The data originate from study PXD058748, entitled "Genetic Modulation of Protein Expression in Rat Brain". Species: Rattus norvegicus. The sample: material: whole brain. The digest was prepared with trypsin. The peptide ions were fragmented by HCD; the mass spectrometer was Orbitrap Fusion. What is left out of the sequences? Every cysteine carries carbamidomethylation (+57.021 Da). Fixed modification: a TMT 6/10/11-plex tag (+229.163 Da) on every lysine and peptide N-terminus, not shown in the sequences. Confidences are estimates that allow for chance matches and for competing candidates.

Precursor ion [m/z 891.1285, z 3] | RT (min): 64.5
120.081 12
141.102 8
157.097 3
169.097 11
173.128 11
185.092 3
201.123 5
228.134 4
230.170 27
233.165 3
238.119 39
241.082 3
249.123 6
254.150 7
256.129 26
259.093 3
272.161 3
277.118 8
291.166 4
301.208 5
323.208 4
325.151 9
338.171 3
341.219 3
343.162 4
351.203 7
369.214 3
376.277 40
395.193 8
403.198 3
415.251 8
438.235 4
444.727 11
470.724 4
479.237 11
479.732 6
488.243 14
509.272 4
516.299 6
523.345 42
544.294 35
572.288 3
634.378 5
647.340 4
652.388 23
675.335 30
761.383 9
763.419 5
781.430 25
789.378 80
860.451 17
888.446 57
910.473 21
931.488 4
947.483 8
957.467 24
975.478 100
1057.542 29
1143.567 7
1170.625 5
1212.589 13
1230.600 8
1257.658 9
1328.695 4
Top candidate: ANEMNVSPASLASLFEEEFK 99%
Mods: only the fixed ones
Elemental formula: C113[13C]8H189N25[15N]2O38S
Precursor error: +0.8 ppm
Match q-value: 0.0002
Observed mass: 2670.364 Da
Labelled peaks:
- 376.277: y1
- 523.345: y2
- 652.388: y3
- 781.430: y4
- 910.473: y5
- 1057.542: y6
- 1170.625: y7
- 1257.658: y8
- 1328.695: y9
- 301.208: b1
- 415.251: b2
- 544.294: b3
- 675.335: b4
- 789.378: b5
- 888.446: b6
- 975.478: b7
- 1143.567: b9
- 1230.600: b10
- 634.378: y3-H2O
- 763.419: y4-H2O
- 957.467: b7-H2O
- 1212.589: b10-H2O
- 516.299: a3
- 647.340: a4
- 761.383: a5
- 860.451: a6
- 947.483: a7
- 141.102: PA-CO internal
- 157.097: SP-CO internal
- 169.097: PA internal
- 173.128: SL-CO internal
- 185.092: SP internal
- 201.123: SL internal
- 238.119: SPA-H2O internal
- 241.082: EE-H2O internal
- 249.123: FE-CO internal
- 254.150: ASL-H2O internal
- 256.129: SPA internal
- 259.093: EE internal
- 272.161: ASL internal
- 277.118: FE internal
- 343.162: SPAS internal
- 369.214: PASL internal
- 120.081: imm(F)
- 230.170: tag ion